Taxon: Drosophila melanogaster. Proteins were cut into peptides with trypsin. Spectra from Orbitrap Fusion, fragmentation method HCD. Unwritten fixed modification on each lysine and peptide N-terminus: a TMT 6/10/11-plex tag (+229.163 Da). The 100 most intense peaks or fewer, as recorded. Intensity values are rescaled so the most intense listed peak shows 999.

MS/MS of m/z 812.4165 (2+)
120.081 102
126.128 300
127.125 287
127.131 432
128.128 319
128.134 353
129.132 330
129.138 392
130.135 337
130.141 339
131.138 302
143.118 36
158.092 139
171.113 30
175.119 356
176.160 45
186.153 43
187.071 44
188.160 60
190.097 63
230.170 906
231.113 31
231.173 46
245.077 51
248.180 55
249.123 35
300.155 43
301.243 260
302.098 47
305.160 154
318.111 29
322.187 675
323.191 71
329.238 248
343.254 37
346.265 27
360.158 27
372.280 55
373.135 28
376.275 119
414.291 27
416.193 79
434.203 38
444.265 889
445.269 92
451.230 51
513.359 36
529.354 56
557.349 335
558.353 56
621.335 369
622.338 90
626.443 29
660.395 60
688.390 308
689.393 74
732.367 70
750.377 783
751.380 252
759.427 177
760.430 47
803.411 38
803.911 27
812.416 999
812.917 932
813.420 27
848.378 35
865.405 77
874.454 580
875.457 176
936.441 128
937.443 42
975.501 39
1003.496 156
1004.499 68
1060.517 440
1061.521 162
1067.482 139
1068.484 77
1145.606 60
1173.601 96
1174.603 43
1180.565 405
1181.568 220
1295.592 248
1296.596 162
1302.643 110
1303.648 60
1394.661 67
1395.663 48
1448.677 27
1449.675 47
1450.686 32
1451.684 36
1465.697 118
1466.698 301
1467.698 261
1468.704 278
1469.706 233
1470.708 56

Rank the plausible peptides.
VDLMADEGIEFR
Reliability: 0.99
Next best: none found

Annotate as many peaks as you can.
precursor++ = 812.416, precursor++ iso1 = 812.917, cleaved tag = 230.170, b2 = 444.265, y6 = 750.377, y2 = 322.187, b6 = 874.454, b8 = 1060.517, reporter = 127.131, y10 = 1180.565, reporter = 129.138, y5 = 621.335, y1 = 175.119, reporter = 128.134, reporter = 130.141, reporter = 130.135, b3 = 557.349, reporter = 129.132, reporter = 128.128, b4 = 688.390, reporter = 131.138, reporter = 126.128, reporter = 127.125, a1 = 301.243, y6 iso1 = 751.380, b1 = 329.238, y11 = 1295.592, y10 iso1 = 1181.568, b5 = 759.427, b6 iso1 = 875.457, b8 iso1 = 1061.521, y11 iso1 = 1296.596, b7 = 1003.496, y2-NH3 = 305.160, y1-NH3 = 158.092, y9 = 1067.482, y8 = 936.441, b10 = 1302.643, imm(F) = 120.081, b9 = 1173.601, b2 iso1 = 445.269, y5 iso1 = 622.338, y9 iso1 = 1068.484, y7 = 865.405, b4 iso1 = 689.393, y2 iso1 = 323.191, y6-H2O = 732.367, b7 iso1 = 1004.499, a9 = 1145.606, a4 = 660.395, b10 iso1 = 1303.648, a3 = 529.354, b3 iso1 = 558.353, y3 = 451.230, int DE = 245.077, b5 iso1 = 760.430, int DEG = 302.098, cleaved tag iso1 = 231.173, int AD = 187.071, b9 iso1 = 1174.603, int EGI = 300.155, y8 iso1 = 937.443, a7 = 975.501, precursor-H2O++ = 803.411, y3-NH3 = 434.203, int GI-CO = 143.118, y7-NH3 = 848.378, int GI = 171.113, int MAD = 318.111, int ADEG = 373.135, precursor++ iso2 = 813.420, precursor-H2O++ iso1 = 803.911, int DLM = 360.158

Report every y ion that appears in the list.
y1, y2, y3, y5, y6, y7, y8, y9, y10 and y11.

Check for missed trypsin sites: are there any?
No site was missed.

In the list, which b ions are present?
b1, b2, b3, b4, b5, b6, b7, b8, b9 and b10.